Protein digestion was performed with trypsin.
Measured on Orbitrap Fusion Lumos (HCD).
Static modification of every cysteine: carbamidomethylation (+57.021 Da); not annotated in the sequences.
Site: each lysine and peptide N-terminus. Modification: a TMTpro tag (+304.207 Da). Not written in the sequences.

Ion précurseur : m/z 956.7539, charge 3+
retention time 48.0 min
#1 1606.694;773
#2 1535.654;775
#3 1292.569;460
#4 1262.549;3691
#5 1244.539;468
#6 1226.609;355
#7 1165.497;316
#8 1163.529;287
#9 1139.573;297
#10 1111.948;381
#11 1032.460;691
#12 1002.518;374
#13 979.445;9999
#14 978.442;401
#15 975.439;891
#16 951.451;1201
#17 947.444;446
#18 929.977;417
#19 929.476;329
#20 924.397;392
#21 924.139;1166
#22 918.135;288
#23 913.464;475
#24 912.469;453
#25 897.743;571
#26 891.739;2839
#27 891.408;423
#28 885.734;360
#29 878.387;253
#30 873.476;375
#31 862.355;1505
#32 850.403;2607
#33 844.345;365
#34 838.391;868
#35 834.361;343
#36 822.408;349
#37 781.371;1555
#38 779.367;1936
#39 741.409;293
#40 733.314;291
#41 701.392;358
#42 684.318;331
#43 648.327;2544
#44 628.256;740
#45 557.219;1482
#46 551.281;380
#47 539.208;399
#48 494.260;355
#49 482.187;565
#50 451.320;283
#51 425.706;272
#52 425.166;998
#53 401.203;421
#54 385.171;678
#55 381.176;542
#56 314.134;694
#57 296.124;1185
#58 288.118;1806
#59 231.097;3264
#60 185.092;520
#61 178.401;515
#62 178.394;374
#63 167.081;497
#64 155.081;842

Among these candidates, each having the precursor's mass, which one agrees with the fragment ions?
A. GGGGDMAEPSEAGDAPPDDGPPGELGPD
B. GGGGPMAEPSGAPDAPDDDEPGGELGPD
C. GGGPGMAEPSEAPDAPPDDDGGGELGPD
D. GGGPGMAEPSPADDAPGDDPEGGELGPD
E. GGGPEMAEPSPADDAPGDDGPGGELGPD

Choice A (GGGGDMAEPSEAGDAPPDDGPPGELGPD). Looking at matched b and y ions, we get 16 for A, 3 for B, 3 for C, 3 for D and 3 for E.

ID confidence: very high
Interpreted peaks:
internal GP	155.081
internal PS-18	167.081
internal PS	185.092
y2	231.097
y3	288.118
internal EPS-18	296.124
internal EPS	314.134
internal DAPP	381.176
internal AEPS	385.171
y4	401.203
internal PPDD	425.166
internal PPDDG	482.187
internal PPGEL	494.260
internal PPGELG	551.281
internal PSEAGD	557.219
b5	648.327
y7	684.318
b6	779.367
y8	781.371
a7	822.408
y9	838.391
b7	850.403
a8	951.451
b8	979.445
b10	1163.529
y12	1165.497
y13-18	1244.539
y13	1262.549
b11	1292.569
b14	1535.654
b15	1606.694